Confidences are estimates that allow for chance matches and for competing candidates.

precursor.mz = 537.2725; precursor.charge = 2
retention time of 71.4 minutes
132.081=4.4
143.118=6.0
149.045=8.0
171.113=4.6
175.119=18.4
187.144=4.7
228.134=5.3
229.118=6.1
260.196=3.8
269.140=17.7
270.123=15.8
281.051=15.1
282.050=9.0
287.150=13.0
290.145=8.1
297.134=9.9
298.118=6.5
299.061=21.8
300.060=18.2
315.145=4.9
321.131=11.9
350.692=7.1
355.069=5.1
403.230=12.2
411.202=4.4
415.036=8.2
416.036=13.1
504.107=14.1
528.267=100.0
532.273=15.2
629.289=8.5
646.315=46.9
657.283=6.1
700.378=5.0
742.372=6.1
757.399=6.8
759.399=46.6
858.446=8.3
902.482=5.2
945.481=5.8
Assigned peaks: 175.119 (y1); 290.145 (y2); 403.230 (y3); 532.273 (y4); 646.315 (y5); 759.399 (y6); 945.481 (y7); 315.145 (b2); 629.289 (y5-NH3); 742.372 (y6-NH3); 297.134 (b2-H2O); 298.118 (b2-NH3); 411.202 (b3-NH3); 287.150 (a2); 528.267 (precursor-H2O++); 228.134 (int. LN); 229.118 (int. ID)
Top hit: QWLNEIDR (0.99)
Explained intensity: 59%
Bond coverage: 7 of 7
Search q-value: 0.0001
Protein match: GTP-binding protein YPTC1 (YPTC1, Q39571)
Location: 101-108
Organism: Chlamydomonas reinhardtii
Observed mass: 1072.530 Da

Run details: Sample source (organism): Chlamydomonas reinhardtii. Recorded for this sample: material: soluble secretome of mating gametes; extract: SDS-PAGE gel slice, tryptic digest. For digestion, trypsin was used. The spectra were recorded on Orbitrap Fusion.